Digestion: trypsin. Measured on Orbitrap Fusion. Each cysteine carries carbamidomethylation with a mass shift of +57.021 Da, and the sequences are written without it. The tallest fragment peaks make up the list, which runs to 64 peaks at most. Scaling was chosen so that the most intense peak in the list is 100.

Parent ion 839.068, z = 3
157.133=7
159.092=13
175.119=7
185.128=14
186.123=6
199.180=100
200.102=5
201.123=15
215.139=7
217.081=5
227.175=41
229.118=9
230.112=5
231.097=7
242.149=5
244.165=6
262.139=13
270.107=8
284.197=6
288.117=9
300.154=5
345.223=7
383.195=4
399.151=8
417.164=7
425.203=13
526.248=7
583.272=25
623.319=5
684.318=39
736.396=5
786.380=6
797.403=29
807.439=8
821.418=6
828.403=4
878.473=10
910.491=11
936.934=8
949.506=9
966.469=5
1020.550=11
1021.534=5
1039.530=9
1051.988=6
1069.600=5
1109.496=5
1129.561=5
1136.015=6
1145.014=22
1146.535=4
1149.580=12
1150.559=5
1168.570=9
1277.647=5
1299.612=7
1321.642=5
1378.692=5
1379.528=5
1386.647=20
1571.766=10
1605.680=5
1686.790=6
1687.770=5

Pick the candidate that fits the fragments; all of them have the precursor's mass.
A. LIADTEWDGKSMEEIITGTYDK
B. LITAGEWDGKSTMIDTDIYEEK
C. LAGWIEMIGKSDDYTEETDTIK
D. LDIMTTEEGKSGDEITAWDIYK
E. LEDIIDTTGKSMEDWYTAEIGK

A
Count the b and y ions that match: 20 for A, 2 for B, 2 for C, 1 for D and 0 for E.

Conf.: 99%
Fragment ions: 262.14 y2, 425.20 y3, 526.25 y4, 583.27 y5, 684.32 y6, 797.40 y7, 910.49 y8, 1039.53 y9, 1168.57 y10, 1299.61 y11, 1386.65 y12, 1571.77 y14, 786.38 y14++, 1686.79 y15, 936.93 y16++, 1051.99 y18++, 1109.50 y19++, 1145.01 y20++, 227.18 b2, 1129.56 b10, 1150.56 y10-H2O, 1136.02 y20-H2O++, 199.18 a2, 157.13 internal IA-CO, 185.13 internal IA, 186.12 internal GK, 215.14 internal IT, 217.08 internal DT, 231.10 internal TE, 270.11 internal ADT-H2O, 288.12 internal ADT, 300.15 internal IAD, 417.16 internal ADTE, 159.09 immonium W